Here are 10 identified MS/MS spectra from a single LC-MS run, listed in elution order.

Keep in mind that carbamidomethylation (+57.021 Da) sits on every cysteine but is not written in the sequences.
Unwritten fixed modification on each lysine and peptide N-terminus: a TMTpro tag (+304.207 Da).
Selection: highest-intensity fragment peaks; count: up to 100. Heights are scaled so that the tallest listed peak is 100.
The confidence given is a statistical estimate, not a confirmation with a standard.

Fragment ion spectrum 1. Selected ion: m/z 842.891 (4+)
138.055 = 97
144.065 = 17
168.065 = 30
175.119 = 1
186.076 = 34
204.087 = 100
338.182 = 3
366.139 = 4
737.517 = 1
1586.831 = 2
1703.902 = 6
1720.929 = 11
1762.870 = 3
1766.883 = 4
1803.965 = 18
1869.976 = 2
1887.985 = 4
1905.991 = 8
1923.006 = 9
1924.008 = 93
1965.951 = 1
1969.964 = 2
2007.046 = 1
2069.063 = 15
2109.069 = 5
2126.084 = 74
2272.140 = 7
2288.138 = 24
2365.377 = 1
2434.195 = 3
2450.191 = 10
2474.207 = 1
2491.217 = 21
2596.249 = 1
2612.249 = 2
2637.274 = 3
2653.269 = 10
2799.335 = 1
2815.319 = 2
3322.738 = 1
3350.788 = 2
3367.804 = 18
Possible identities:
#1 KNASNMEYR with an N-glycan of about 1648 Da, composition not settled (confidence 90%)
Ions assigned:
- 138.055: oxonium HexNAc fragment
- 144.065: oxonium HexNAc fragment
- 168.065: oxonium HexNAc-2H2O
- 175.119: y1
- 186.076: oxonium HexNAc-H2O
- 204.087: oxonium HexNAc
- 338.182: y2
- 366.139: oxonium HexHexNAc
- 737.517: b1
- 1720.929: Y0
- 1924.008: Y1

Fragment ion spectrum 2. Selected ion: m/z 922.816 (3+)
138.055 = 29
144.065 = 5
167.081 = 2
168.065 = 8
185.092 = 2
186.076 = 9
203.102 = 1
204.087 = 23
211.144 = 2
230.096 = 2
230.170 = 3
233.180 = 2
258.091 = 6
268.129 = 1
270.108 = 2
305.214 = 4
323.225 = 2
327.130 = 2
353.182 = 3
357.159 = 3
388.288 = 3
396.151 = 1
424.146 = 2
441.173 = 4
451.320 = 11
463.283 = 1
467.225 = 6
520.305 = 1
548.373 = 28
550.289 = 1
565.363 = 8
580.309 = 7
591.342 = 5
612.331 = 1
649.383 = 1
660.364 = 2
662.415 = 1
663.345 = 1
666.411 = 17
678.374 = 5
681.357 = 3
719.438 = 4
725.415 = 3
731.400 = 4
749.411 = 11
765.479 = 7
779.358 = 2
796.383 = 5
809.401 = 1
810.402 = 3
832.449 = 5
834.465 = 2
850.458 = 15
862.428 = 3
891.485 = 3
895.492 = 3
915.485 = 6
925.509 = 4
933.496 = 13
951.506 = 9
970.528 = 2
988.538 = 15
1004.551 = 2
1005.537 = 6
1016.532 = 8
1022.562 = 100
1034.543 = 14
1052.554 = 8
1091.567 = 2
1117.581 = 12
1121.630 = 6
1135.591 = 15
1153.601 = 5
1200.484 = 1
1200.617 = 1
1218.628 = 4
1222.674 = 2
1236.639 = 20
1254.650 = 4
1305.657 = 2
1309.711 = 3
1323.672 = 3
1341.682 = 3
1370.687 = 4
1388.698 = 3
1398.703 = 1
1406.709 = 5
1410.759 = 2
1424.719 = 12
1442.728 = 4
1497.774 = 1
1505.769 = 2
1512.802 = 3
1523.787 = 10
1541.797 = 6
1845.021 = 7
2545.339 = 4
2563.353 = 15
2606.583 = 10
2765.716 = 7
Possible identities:
#1 GTGASATTTTTSTVPCVTNK with O-linked sugar of composition HexNAc1 (+203.079 Da) (unlocalised) (confidence 90%)
Ions assigned:
- 138.055: oxonium HexNAc fragment
- 144.065: oxonium HexNAc fragment
- 168.065: oxonium HexNAc-2H2O
- 185.092: internal-TT-H2O
- 186.076: oxonium HexNAc-H2O
- 203.102: internal-TT
- 204.087: oxonium HexNAc
- 230.096: internal-PC-CO
- 258.091: internal-PC
- 305.214: whole tag
- 357.159: internal-VPC
- 451.320: y1
- 463.283: b2
- 520.305: b3
- 565.363: y2
- 591.342: b4
- 649.383: y3-NH3
- 660.364: b5-H2O
- 666.411: y3
- 678.374: b5
- 731.400: b6-H2O
- 749.411: b6
- 765.479: y4
- 832.449: b7-H2O
- 850.458: b7
- 925.509: y5
- 933.496: b8-H2O
- 951.506: b8
- 1004.551: y6-H2O
- 1005.537: y6-NH3
- 1022.562: y6
- 1034.543: b9-H2O
- 1052.554: b9
- 1121.630: y7
- 1135.591: b10-H2O
- 1153.601: b10
- 1222.674: y8
- 1236.639: b11-H2O
- 1254.650: b11
- 1309.711: y9
- 1323.672: b12-H2O
- 1341.682: b12
- 1410.759: y10
- 1424.719: b13-H2O
- 1442.728: b13
- 1523.787: b14-H2O
- 1541.797: b14
- 2563.353: Y0

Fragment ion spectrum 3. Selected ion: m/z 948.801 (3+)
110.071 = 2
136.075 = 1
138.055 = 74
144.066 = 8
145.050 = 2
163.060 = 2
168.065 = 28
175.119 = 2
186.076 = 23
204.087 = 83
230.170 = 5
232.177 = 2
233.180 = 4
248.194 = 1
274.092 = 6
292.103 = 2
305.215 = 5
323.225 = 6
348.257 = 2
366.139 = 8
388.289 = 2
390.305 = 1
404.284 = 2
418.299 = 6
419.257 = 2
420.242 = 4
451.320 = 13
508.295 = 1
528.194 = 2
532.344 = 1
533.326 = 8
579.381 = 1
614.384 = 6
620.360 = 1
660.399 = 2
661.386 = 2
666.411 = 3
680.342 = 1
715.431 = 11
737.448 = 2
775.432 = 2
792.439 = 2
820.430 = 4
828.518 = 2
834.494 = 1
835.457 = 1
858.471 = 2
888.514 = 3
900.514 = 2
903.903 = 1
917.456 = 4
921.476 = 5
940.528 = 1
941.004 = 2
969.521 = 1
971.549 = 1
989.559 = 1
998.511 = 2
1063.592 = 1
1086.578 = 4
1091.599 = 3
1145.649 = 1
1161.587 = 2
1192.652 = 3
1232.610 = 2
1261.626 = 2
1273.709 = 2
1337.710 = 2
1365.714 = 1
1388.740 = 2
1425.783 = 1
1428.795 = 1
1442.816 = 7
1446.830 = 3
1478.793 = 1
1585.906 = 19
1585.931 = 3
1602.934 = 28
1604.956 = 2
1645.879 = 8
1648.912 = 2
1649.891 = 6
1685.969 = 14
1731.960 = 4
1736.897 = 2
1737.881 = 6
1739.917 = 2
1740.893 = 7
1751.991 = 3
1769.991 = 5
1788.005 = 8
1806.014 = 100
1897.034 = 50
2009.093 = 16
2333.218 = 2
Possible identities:
#1 IDQNITYK carrying about 1241 Da of N-glycan of unsettled composition (confidence 90%)
Ions assigned:
- 136.075: Y immonium
- 138.055: oxonium HexNAc fragment
- 144.066: oxonium HexNAc fragment
- 168.065: oxonium HexNAc-2H2O
- 186.076: oxonium HexNAc-H2O
- 204.087: oxonium HexNAc
- 305.215: whole tag
- 366.139: oxonium HexHexNAc
- 390.305: a1
- 418.299: b1
- 451.320: y1
- 528.194: oxonium Hex2HexNAc
- 533.326: b2
- 614.384: y2
- 661.386: b3
- 715.431: y3
- 775.432: b4
- 828.518: y4
- 888.514: b5
- 971.549: b6-H2O
- 989.559: b6
- 1602.934: Y0
- 1806.014: Y1
- 2009.093: Y2
- 2333.218: Y4

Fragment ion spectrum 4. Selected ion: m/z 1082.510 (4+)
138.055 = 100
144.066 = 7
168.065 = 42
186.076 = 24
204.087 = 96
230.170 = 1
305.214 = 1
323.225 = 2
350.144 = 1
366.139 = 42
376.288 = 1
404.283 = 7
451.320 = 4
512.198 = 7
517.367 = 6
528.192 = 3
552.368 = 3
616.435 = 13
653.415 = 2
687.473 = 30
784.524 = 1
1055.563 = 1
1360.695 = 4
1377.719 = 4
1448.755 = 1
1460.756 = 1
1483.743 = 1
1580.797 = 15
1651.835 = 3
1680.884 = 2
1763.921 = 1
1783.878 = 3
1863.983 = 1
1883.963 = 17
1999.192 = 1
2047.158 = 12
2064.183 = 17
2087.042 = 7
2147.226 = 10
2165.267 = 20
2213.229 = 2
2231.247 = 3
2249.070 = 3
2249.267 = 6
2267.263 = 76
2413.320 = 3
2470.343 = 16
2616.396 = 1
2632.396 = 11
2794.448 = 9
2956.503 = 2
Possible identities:
#1 VLVAPPSEEANTTK, glycosylated (about 2263 Da of glycan, composition uncertain) (confidence 90%)
Ions assigned:
- 138.055: oxonium HexNAc fragment
- 144.066: oxonium HexNAc fragment
- 168.065: oxonium HexNAc-2H2O
- 186.076: oxonium HexNAc-H2O
- 204.087: oxonium HexNAc
- 305.214: whole tag
- 366.139: oxonium HexHexNAc
- 376.288: a1
- 404.283: b1
- 451.320: y1
- 512.198: oxonium HexHexNAcFuc
- 517.367: b2
- 528.192: oxonium Hex2HexNAc
- 552.368: y2
- 616.435: b3
- 653.415: y3
- 687.473: b4
- 784.524: b5
- 1360.695: y10-NH3
- 1377.719: y10
- 1448.755: y11
- 2064.183: Y0
- 2267.263: Y1
- 2413.320: Y1+Fuc
- 2470.343: Y2
- 2616.396: Y2+Fuc
- 2632.396: Y3
- 2794.448: Y4
- 2956.503: Y5

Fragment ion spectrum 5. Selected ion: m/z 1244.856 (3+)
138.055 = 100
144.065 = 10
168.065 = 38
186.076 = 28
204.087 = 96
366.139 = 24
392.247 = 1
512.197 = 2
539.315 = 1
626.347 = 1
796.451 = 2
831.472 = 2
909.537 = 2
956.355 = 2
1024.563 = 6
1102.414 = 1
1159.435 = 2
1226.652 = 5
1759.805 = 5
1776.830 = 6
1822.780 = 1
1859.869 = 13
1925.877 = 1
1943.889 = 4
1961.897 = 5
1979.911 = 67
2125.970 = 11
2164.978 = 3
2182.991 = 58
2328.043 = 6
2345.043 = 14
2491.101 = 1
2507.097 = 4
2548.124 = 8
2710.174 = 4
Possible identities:
#1 SFSGLLDCGNCSR, glycosylated (about 1956 Da of glycan, composition uncertain) (confidence 90%)
Ions assigned:
- 138.055: oxonium HexNAc fragment
- 144.065: oxonium HexNAc fragment
- 168.065: oxonium HexNAc-2H2O
- 186.076: oxonium HexNAc-H2O
- 204.087: oxonium HexNAc
- 366.139: oxonium HexHexNAc
- 392.247: b1
- 512.197: oxonium HexHexNAcFuc
- 539.315: b2
- 626.347: b3
- 796.451: b5
- 909.537: b6
- 1024.563: b7
- 1776.830: Y0
- 1979.911: Y1
- 2125.970: Y1+Fuc
- 2182.991: Y2
- 2345.043: Y3
- 2507.097: Y4

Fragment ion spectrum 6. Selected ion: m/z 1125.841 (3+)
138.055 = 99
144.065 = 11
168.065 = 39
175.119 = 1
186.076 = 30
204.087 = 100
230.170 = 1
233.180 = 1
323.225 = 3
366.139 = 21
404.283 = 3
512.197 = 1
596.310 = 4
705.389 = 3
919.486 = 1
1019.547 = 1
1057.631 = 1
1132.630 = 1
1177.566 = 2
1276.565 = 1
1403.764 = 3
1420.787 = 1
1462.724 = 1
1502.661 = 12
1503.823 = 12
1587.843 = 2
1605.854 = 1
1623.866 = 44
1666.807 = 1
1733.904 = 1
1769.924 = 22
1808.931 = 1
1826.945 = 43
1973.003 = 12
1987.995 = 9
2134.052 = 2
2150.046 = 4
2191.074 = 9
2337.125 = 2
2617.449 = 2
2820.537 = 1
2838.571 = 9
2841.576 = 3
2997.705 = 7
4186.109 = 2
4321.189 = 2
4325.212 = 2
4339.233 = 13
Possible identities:
#1 VWDTAAALNR carrying about 1955 Da of N-glycan of unsettled composition (confidence 90%)
Ions assigned:
- 138.055: oxonium HexNAc fragment
- 144.065: oxonium HexNAc fragment
- 168.065: oxonium HexNAc-2H2O
- 175.119: y1
- 186.076: oxonium HexNAc-H2O
- 204.087: oxonium HexNAc
- 366.139: oxonium HexHexNAc
- 404.283: b1
- 705.389: b3
- 1019.547: b7
- 1132.630: b8
- 1420.787: Y0
- 1623.866: Y1
- 1826.945: Y2

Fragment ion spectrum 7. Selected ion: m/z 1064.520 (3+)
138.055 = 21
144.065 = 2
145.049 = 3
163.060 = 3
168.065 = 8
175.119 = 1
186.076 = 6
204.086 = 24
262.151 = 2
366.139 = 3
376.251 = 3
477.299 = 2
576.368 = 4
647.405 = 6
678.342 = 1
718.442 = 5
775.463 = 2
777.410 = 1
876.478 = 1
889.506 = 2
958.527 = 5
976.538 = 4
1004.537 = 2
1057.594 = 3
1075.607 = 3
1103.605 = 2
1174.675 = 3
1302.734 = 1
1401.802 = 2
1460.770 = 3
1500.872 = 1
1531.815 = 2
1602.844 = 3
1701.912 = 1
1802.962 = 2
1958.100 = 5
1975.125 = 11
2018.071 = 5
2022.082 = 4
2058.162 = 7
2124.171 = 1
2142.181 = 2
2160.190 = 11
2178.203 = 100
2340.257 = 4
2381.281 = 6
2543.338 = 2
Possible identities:
#1 ATVAAGNSVVQVVN[Glycan:HexNAc2Hex5]VSR (confidence 90%)
Mods: an N-glycan of composition HexNAc2Hex5 on N14
Calculated monoisotopic mass: 3190.5411 Da
Matched intensity: 78%
Ions assigned:
- 138.055: oxonium HexNAc fragment
- 144.065: oxonium HexNAc fragment
- 168.065: oxonium HexNAc-2H2O
- 175.119: y1
- 186.076: oxonium HexNAc-H2O
- 204.086: oxonium HexNAc
- 262.151: y2
- 366.139: oxonium HexHexNAc
- 376.251: b1
- 477.299: b2
- 576.368: b3
- 647.405: b4
- 718.442: b5
- 775.463: b6
- 889.506: b7
- 958.527: b8-H2O
- 976.538: b8
- 1057.594: b9-H2O
- 1075.607: b9
- 1174.675: b10
- 1302.734: b11
- 1401.802: b12
- 1500.872: b13
- 1975.125: Y0
- 2178.203: Y1
- 2381.281: Y2
- 2543.338: Y3

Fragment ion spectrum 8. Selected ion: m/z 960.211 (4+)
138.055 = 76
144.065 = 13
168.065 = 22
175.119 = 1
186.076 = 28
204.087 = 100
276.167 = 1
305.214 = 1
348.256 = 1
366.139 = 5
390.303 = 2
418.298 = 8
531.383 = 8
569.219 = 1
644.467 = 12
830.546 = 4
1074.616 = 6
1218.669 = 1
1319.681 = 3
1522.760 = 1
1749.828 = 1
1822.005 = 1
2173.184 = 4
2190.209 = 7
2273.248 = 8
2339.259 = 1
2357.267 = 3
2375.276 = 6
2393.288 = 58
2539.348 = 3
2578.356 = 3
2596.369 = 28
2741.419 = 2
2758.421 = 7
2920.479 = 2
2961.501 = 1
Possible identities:
#1 ILIWEDGSLEINN[Glycan:HexNAc5Hex3Fuc1]ITR (confidence 90%)
Mods: an N-glycan of composition HexNAc5Hex3Fuc1 on N13
Calculated monoisotopic mass: 3836.8149 Da
Matched intensity: 91%
Ions assigned:
- 138.055: oxonium HexNAc fragment
- 144.065: oxonium HexNAc fragment
- 168.065: oxonium HexNAc-2H2O
- 175.119: y1
- 186.076: oxonium HexNAc-H2O
- 204.087: oxonium HexNAc
- 276.167: y2
- 305.214: whole tag
- 366.139: oxonium HexHexNAc
- 390.303: a1
- 418.298: b1
- 531.383: b2
- 644.467: b3
- 830.546: b4
- 1074.616: b6
- 1218.669: b8
- 2190.209: Y0
- 2393.288: Y1
- 2539.348: Y1+Fuc
- 2596.369: Y2
- 2758.421: Y3
- 2920.479: Y4

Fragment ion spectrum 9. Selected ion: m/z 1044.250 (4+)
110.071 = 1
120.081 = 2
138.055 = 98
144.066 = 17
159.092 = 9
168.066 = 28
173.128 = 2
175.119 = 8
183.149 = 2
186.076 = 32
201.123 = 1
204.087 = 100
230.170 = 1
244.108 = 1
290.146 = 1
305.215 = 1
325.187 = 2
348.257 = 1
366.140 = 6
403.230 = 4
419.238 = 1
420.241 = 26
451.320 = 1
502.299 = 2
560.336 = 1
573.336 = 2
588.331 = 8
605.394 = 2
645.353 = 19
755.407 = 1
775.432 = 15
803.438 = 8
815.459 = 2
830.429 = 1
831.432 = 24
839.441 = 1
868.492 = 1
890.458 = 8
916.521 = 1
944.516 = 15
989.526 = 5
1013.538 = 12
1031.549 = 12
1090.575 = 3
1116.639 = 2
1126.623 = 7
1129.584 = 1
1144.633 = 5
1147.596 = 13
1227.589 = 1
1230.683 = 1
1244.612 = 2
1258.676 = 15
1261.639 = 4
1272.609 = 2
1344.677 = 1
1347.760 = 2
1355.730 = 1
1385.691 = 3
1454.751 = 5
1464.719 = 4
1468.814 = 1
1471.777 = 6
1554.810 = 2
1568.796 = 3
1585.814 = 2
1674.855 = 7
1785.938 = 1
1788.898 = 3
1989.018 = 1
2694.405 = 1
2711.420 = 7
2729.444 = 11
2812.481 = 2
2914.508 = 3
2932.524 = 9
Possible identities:
#1 DPAGWLSINPINGTVDTTAVLDR plus an N-glycan near 1445 Da; its composition is open (confidence 90%)
Ions assigned:
- 138.055: oxonium HexNAc fragment
- 144.066: oxonium HexNAc fragment
- 159.092: W immonium
- 168.066: oxonium HexNAc-2H2O
- 173.128: internal-LS-CO
- 175.119: y1
- 186.076: oxonium HexNAc-H2O
- 201.123: internal-LS
- 204.087: oxonium HexNAc
- 244.108: internal-GW
- 290.146: y2
- 305.215: whole tag
- 325.187: internal-INP
- 366.140: oxonium HexHexNAc
- 403.230: y3
- 420.241: b1
- 502.299: y4
- 560.336: a3
- 573.336: y5
- 588.331: b3
- 645.353: b4
- 775.432: y7
- 803.438: a5
- 831.432: b5
- 890.458: y8
- 916.521: a6
- 944.516: b6
- 989.526: y9
- 1013.538: b7-H2O
- 1031.549: b7
- 1090.575: y10
- 1116.639: a8
- 1126.623: b8-H2O
- 1129.584: y11-H2O
- 1144.633: b8
- 1147.596: y11
- 1230.683: a9
- 1244.612: y12-NH3
- 1258.676: b9
- 1261.639: y12
- 1355.730: b10
- 1454.751: y14-NH3
- 1468.814: b11
- 1471.777: y14
- 1568.796: y15-NH3
- 1585.814: y15
- 1785.938: y17
- 2729.444: Y0
- 2932.524: Y1

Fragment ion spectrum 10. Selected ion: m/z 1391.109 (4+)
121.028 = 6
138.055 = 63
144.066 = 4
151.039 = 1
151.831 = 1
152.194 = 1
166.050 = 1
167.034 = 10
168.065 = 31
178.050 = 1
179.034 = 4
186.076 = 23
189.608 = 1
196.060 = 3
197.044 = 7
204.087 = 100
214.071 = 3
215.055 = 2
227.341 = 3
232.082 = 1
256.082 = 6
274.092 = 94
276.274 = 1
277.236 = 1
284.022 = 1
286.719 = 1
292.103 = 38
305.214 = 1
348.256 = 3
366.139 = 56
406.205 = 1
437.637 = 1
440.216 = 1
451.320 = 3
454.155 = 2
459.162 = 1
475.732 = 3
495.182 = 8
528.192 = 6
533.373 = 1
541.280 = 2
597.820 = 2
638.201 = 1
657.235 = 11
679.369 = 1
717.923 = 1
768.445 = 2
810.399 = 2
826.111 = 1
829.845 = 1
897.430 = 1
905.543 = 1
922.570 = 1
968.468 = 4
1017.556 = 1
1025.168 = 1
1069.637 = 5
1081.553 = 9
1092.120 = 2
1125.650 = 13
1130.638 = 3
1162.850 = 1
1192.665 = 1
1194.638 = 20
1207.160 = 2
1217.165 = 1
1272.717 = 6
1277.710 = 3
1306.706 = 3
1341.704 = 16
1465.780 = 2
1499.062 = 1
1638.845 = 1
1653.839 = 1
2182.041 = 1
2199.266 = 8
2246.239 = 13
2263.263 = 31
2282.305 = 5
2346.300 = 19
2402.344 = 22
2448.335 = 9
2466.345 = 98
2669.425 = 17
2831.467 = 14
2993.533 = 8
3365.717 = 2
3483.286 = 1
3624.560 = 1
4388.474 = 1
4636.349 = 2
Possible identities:
#1 M[Oxidation]TQESALIFPFLN[Glycan:HexNAc5Hex6Fuc1NeuAc4]K (confidence 90%)
Mods: oxidation on M1 and an N-glycan of composition HexNAc5Hex6Fuc1NeuAc4 on N13
Calculated monoisotopic mass: 5560.4113 Da
Matched intensity: 76%
Ions assigned:
- 138.055: oxonium HexNAc fragment
- 144.066: oxonium HexNAc fragment
- 168.065: oxonium HexNAc-2H2O
- 186.076: oxonium HexNAc-H2O
- 204.087: oxonium HexNAc
- 274.092: oxonium NeuAc-H2O
- 292.103: oxonium NeuAc
- 305.214: whole tag
- 366.139: oxonium HexHexNAc
- 451.320: y1
- 528.192: oxonium Hex2HexNAc
- 657.235: oxonium HexHexNAcNeuAc
- 810.399: b4
- 897.430: b5
- 905.543: y5-NH3
- 922.570: y5
- 968.468: b6
- 1017.556: b7-CH4SO
- 1069.637: y6
- 1081.553: b7
- 1130.638: b8-CH4SO
- 1194.638: b8
- 1277.710: b9-CH4SO
- 1306.706: Y1+Fuc++
- 1341.704: b9
- 2263.263: Y0
- 2466.345: Y1
- 2669.425: Y2
- 2831.467: Y3
- 2993.533: Y4

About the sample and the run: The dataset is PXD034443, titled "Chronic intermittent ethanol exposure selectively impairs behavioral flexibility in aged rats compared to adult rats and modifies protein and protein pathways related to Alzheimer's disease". The material is from Rattus norvegicus. Recorded for this sample: material: hippocampus; time: aged (70 weeks old at start); tmt mix: ethanol gavage and water gavage rats; fraction: 3. The proteins underwent trypsin digestion. Measurements were performed with Q Exactive HF as the instrument.